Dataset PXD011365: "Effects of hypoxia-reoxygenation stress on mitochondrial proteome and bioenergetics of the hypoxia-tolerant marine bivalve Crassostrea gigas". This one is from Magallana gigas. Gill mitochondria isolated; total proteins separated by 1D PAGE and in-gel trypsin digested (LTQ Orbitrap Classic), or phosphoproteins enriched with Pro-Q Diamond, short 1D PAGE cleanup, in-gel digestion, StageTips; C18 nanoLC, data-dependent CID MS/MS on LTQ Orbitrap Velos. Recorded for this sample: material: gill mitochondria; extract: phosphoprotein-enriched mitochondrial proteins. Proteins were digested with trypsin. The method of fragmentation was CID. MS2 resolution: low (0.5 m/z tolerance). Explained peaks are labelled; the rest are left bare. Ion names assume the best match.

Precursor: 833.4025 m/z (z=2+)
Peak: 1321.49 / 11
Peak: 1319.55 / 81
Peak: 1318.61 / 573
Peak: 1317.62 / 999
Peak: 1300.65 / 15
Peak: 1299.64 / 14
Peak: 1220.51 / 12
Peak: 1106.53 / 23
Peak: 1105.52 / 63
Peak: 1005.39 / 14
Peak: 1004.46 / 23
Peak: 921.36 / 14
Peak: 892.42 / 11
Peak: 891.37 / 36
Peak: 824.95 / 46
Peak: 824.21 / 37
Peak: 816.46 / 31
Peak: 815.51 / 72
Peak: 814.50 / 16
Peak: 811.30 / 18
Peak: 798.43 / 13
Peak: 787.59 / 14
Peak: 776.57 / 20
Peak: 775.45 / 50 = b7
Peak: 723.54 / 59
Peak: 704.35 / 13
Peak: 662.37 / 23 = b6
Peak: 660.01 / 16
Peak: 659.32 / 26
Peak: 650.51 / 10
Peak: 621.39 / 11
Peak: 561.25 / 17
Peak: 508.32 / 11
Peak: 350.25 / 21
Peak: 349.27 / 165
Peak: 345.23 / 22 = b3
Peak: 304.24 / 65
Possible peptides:
  NETETSLSSNSELVR - 90%
Modifications: none; Molecular formula: C66H112N20O30; Backbone bonds with an ion: 3 of 14